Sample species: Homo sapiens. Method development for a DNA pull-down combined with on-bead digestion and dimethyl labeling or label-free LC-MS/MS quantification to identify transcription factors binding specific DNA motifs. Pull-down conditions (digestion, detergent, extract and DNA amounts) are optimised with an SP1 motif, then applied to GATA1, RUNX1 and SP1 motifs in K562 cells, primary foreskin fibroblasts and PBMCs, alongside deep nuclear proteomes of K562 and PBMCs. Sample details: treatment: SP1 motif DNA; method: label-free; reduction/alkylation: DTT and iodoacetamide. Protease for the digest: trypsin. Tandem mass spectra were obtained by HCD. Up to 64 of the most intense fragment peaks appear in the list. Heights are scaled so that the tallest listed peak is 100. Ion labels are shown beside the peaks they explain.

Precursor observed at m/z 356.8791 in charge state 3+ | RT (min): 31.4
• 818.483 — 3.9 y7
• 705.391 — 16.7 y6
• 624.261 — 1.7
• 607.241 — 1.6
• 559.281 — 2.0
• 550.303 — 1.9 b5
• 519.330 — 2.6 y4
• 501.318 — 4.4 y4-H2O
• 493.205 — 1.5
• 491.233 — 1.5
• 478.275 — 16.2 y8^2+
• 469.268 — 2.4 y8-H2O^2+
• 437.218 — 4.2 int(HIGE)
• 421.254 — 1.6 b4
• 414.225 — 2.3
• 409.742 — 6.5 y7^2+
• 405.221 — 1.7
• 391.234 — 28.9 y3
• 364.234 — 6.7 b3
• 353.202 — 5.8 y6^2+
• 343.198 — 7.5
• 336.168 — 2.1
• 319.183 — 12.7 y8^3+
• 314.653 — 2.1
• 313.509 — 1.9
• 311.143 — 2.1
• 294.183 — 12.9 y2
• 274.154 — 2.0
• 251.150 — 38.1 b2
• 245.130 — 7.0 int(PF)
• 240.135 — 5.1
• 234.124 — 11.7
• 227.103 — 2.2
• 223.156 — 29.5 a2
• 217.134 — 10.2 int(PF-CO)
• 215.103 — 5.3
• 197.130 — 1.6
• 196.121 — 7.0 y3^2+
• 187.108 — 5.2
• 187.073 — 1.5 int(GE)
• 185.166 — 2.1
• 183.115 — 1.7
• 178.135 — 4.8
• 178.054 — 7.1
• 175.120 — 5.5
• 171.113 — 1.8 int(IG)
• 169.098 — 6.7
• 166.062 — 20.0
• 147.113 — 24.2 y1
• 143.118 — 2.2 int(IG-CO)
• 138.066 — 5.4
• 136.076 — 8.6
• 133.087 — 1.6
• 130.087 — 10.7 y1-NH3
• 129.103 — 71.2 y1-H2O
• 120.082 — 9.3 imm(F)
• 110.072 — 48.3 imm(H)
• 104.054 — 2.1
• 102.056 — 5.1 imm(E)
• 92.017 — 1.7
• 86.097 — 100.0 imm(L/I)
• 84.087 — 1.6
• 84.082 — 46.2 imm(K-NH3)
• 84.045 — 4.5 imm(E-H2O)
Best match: IHIGEKPFK (50%) or LHIGEKPFK (50%)
These differ only by I and L, which have the same mass.